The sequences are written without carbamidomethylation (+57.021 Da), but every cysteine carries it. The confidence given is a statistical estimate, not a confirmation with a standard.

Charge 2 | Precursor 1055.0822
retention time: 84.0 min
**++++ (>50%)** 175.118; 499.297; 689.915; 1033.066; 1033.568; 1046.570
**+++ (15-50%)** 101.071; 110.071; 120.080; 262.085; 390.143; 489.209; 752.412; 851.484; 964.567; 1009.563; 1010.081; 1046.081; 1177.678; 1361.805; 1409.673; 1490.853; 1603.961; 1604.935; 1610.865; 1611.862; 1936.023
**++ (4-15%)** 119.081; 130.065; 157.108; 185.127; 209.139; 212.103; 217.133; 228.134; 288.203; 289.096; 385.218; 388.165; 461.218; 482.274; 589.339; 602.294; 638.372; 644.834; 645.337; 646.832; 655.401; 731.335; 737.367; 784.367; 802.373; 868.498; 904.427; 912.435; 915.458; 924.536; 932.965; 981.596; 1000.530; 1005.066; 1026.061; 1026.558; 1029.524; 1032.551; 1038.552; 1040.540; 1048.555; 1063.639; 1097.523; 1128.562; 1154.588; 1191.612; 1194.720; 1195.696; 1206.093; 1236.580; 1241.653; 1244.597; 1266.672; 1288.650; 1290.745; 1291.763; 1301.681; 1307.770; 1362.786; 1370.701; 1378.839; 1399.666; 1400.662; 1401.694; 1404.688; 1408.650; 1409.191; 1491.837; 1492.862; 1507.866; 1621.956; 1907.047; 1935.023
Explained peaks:
175.118 → y1 +R
288.203 → y2 +I
499.297 → y4 +PN
655.401 → y5 +R
868.498 → y7 +VN
981.596 → y8 +L
1378.839 → y12
689.915 → y12²⁺
1507.866 → y13 +E
924.536 → y16²⁺ +QVL
262.085 → b2 +TC
390.143 → b3 +Q
489.209 → b4 +V
602.294 → b5 +L
731.335 → b6 +E
802.373 → b7 +A
915.458 → b8 +L
1128.562 → b10 +NV
1241.653 → b11 +L
1610.865 → b14 +VNR
1935.023 → b17 +PNI
157.108 → y1-H2O
385.218 → y3-NH3
482.274 → y4-NH3
638.372 → y5-NH3
752.412 → y6-NH3
851.484 → y7-NH3
964.567 → y8-NH3
1063.639 → y9-NH3
1177.678 → y10-NH3
589.339 → y10-NH3²⁺
1290.745 → y11-NH3
1361.805 → y12-NH3
1490.853 → y13-NH3
784.367 → b7-H2O
461.218 → a4
1907.047 → a17
1046.081 → precursor-H2O²⁺
1046.570 → precursor-NH3²⁺
185.127 → internal-AL
212.103 → internal-PN
228.134 → internal-QV
289.096 → internal-CQ
388.165 → internal-CQV
101.071 → imm. Q
1611.862 → b14 iso1
1936.023 → b17 iso1
Interpretation: TCQVLEALNVLVNRPNIR 99%
Modified residues: only the fixed ones | Monoisotopic mass: 2108.1524 Da | Explained intensity: 56% | Bond coverage: 13 of 17 | Neutral mass: 2108.150 Da

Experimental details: Biological source: Homo sapiens. Sample conditions: extract: whole proteome; method: triplex SILAC (light/medium/heavy), basic reversed-phase fractionation, Q Exactive; silac mix: light lenalidomide 1 uM, medium lenalidomide 10 uM, heavy DMSO; fraction: 10. Protease for the digest: trypsin. Fragmentation type: HCD.